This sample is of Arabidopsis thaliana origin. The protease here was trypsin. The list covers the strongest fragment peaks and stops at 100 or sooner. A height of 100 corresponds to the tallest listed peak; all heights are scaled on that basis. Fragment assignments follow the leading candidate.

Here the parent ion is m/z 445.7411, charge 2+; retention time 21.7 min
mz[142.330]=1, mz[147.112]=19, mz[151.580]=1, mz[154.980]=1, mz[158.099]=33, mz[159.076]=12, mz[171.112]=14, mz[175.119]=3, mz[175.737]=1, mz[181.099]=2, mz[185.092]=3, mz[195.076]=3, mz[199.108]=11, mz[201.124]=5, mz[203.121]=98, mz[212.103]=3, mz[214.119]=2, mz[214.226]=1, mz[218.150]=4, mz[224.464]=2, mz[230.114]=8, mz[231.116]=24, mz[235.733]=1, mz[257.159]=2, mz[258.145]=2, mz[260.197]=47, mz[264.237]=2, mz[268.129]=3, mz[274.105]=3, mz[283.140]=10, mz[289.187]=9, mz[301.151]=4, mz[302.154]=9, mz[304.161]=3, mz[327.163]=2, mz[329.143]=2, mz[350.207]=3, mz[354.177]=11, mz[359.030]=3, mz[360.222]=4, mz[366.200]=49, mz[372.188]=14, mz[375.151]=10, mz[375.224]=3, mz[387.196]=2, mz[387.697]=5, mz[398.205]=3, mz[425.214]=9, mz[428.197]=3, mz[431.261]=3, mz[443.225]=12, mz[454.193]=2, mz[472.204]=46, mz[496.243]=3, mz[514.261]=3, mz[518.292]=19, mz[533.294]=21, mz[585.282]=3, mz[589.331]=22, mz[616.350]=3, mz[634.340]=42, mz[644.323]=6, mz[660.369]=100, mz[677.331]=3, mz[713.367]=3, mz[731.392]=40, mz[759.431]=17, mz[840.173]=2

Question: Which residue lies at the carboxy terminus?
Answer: K, lysine.

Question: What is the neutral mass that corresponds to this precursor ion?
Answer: 889.468 Da = 2 × (m/z − 1.00728).

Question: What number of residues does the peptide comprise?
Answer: Residue count: 10.

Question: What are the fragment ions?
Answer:
147.11	y(1)
218.15	y(2)
289.19	y(3)
360.22	y(4)
431.26	y(5)
518.29	y(6)
589.33	y(7)
660.37	y(8)
759.43	y(9)
231.12	b(2)
302.15	b(3)
201.12	y(2)-NH3
203.12	a(2)
159.08	AS internal
171.11	VA internal
212.10	AAS-H2O internal
214.12	AAA internal
230.11	AAS internal
301.15	AASA internal

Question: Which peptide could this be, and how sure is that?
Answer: MVAASAAAAK
Match confidence: 0.99

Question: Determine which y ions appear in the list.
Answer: y1, y2, y3, y4, y5, y6, y7, y8 and y9.